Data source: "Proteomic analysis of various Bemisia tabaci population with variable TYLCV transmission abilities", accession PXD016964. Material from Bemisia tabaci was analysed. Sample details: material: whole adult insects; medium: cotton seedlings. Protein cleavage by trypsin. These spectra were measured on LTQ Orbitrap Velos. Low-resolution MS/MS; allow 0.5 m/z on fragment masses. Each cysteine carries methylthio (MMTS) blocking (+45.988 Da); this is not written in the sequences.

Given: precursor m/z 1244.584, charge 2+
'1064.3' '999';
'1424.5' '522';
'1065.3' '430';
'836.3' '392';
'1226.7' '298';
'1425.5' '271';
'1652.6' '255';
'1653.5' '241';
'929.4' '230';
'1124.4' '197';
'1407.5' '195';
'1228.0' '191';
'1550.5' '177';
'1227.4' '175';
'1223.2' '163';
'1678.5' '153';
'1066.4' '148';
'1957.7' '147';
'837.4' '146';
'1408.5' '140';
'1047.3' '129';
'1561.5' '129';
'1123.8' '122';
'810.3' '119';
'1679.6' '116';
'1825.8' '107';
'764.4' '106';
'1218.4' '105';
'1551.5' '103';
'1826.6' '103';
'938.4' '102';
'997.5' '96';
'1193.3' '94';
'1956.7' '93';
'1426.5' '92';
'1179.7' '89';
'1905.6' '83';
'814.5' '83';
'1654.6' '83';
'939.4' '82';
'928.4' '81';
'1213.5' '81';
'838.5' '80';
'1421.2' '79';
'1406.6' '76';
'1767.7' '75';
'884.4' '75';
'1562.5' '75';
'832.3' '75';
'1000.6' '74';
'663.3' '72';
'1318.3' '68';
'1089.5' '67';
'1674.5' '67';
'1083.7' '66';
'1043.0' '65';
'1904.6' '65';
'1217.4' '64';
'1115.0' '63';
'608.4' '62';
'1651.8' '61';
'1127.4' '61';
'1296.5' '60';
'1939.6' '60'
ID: IQTIENDLDQTQEQFMQVSAK with a sodium ion in place of a proton (+21.982 Da); the site is not settled
Posterior probability: 0.90
Ions assigned: y6 at 663.3; y7 at 810.3; b7 at 836.3; b7 M+1 at 837.4; y15^2 at 884.4; y8 at 938.4; b9-NH3 at 1047.3; b9 at 1064.3; b9 M+1 at 1065.3; y19-H2O^2 at 1115.0; y19^2 at 1124.4; y11 at 1296.5; y12-H2O at 1406.6; y12-NH3 at 1407.5; y12-NH3 M+1 at 1408.5; y12 at 1424.5; y12 M+1 at 1425.5; b13 at 1550.5; b13 M+1 at 1551.5; y14 at 1652.6; y14 M+1 at 1653.5; b14 at 1678.5; b14 M+1 at 1679.6; y15 at 1767.7; b15 at 1825.8; b15 M+1 at 1826.6; b16-NH3 at 1939.6; b16 at 1956.7